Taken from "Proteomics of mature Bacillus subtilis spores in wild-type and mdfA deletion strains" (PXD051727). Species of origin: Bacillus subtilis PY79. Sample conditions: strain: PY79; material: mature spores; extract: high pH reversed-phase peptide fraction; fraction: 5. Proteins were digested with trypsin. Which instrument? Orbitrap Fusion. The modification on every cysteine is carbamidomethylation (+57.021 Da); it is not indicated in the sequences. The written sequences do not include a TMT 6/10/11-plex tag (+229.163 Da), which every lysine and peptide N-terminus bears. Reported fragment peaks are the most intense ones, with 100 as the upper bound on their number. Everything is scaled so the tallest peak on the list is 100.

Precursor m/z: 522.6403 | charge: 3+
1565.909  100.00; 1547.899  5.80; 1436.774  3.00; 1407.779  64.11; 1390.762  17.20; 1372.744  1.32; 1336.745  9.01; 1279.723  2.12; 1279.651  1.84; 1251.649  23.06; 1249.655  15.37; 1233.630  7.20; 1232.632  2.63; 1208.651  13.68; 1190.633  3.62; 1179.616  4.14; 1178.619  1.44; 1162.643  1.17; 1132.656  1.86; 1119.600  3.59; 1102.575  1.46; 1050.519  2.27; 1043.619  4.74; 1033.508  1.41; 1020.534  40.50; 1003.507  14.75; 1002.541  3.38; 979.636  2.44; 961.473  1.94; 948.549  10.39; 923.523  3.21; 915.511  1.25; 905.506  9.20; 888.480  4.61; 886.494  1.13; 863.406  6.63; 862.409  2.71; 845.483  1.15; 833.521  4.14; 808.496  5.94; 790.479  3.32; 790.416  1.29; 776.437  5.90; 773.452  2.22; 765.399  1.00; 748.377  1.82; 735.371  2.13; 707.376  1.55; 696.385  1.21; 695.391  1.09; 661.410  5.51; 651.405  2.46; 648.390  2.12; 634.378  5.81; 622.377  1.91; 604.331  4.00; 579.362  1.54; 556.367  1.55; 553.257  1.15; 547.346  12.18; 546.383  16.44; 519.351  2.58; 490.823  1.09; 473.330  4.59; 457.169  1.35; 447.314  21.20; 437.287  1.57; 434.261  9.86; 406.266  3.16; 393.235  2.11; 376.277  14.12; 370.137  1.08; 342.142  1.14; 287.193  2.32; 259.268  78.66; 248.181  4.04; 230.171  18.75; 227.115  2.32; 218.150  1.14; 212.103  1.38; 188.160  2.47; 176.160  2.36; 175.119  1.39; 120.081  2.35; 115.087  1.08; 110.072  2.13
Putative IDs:
1. GFISRDDVAK	0.99
PTMs: only the fixed ones
Elemental formula: C64[13C]8H118N16[15N]2O20
Intensity explained: 47%
Cleavages seen: 9 of 9
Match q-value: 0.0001
From protein: Uncharacterized sugar epimerase YhfK (yhfK, O07609)
Location: 173-182
Residues whose order the peaks leave open: none
Fragment assignments:
* 120.081 = Imm-F
* 230.171 = tag ion
* 287.193 = b1
* 376.277 = y1
* 406.266 = a2
* 434.261 = b2
* 447.314 = y2
* 519.351 = a3
* 546.383 = y3
* 547.346 = b3
* 634.378 = b4
* 661.410 = y4
* 773.452 = b5-NH3
* 776.437 = y5
* 790.479 = b5
* 888.480 = b6-NH3
* 905.506 = b6
* 915.511 = y6-NH3
* 1002.541 = y7-NH3
* 1003.507 = b7-NH3
* 1020.534 = b7
* 1102.575 = b8-NH3
* 1119.600 = b8
* 1132.656 = y8
* 1162.643 = a9
* 1190.633 = b9
* 1279.723 = y9
* 1565.909 = prec